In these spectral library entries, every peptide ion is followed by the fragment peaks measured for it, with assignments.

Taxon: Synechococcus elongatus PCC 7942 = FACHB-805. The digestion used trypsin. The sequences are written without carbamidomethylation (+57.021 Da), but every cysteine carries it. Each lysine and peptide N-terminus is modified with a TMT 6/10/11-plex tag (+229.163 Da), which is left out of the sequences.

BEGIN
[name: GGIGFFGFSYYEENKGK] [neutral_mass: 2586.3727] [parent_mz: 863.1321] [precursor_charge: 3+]
#Product m/z, RelativeIntensity (%), annotation
110.072, 25, 
120.081, 45, immonium F
136.076, 38, immonium Y
159.092, 7, 
173.150, 8, 
175.119, 26, 
175.157, 5, 
186.153, 6, 
188.160, 9, 
230.170, 100, tag ion
248.181, 61, 
287.192, 10, b1
344.214, 14, b2
376.276, 21, y1
390.166, 6, 
395.781, 8, y3 2+
429.303, 20, a3
433.297, 21, y2
452.803, 9, y4 2+
457.297, 27, b3
514.319, 18, b4
517.324, 11, y5 2+
543.370, 12, 
563.340, 8, 
633.394, 13, a5
642.439, 27, 
661.388, 29, b5
663.377, 6, y7 2+
780.466, 7, a6
788.423, 6, y9 2+
808.456, 18, b6
818.437, 6, 
857.129, 7, p-H2O 3+
857.461, 13, p-NH3 3+
865.477, 22, b7
890.470, 8, y11 2+
903.478, 24, 
904.598, 10, y4
940.835, 7, 
964.007, 8, y12 2+
984.553, 8, a8
1002.548, 19, 
1012.548, 12, b8
1033.640, 7, y5
1066.051, 6, y14 2+
1081.569, 6, b9-H2O
1099.580, 13, b9
1101.616, 15, 
1102.582, 11, 
1115.566, 5, 
1162.682, 9, y6
1179.609, 9, 
1189.618, 8, 
1207.120, 6, 
1215.632, 40, 
1262.642, 8, b10
1304.647, 11, 
1325.750, 10, y7
1375.683, 6, 
1488.797, 5, 
1575.846, 6, y9
1779.931, 6, y11
2273.145, 10, 
2277.148, 6, 
END
Probability: 99%

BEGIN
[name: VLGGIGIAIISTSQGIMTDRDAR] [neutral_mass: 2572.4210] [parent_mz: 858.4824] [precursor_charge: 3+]
#Product m/z, RelativeIntensity (%), annotation
110.072, 8, 
112.087, 4, immonium R-NH3
120.081, 9, 
136.076, 6, 
143.118, 4, int(LG-CO)
158.093, 5, y1-NH3
171.113, 3, int(LG)
173.150, 3, 
175.119, 22, y1
185.129, 3, int(IA)
186.153, 3, 
188.160, 3, 
201.124, 3, int(IS)
228.135, 3, int(LGG)
229.130, 6, y2-NH3
230.171, 46, tag ion
242.150, 4, int(GIA)
246.156, 100, y2
248.181, 15, 
259.146, 20, y4 2+
272.136, 4, int(DR)
301.244, 21, a1
329.239, 30, b1
361.183, 9, y3
363.740, 6, 
370.246, 3, 
376.276, 5, 
398.240, 3, 
420.282, 11, 
442.323, 12, b2
455.800, 12, 
469.278, 3, 
499.345, 5, b3
500.257, 4, y4-NH3
517.285, 10, y4
556.366, 17, b4
641.455, 5, a5
669.450, 11, b5
726.472, 50, b6
811.562, 3, a7
839.556, 19, b7
847.374, 5, y7-NH3
852.477, 4, p-H2O 3+
910.593, 37, b8
953.000, 4, y18 2+
1017.479, 7, y9-NH3
1023.678, 15, b9
1066.561, 9, y21 2+
1123.103, 12, y22 2+
1136.763, 6, b10
1164.645, 19, b21 2+
1172.637, 3, 
1208.658, 9, 
1232.571, 4, y11-NH3
1333.618, 4, y12-NH3
1377.642, 4, 
1420.651, 11, y13-NH3
1437.675, 3, y13
1490.730, 4, 
1533.738, 6, y14-NH3
1717.862, 4, y16-NH3
1886.963, 3, y18-H2O
2000.052, 3, y19-H2O
2171.160, 3, 
END
Probability: 99%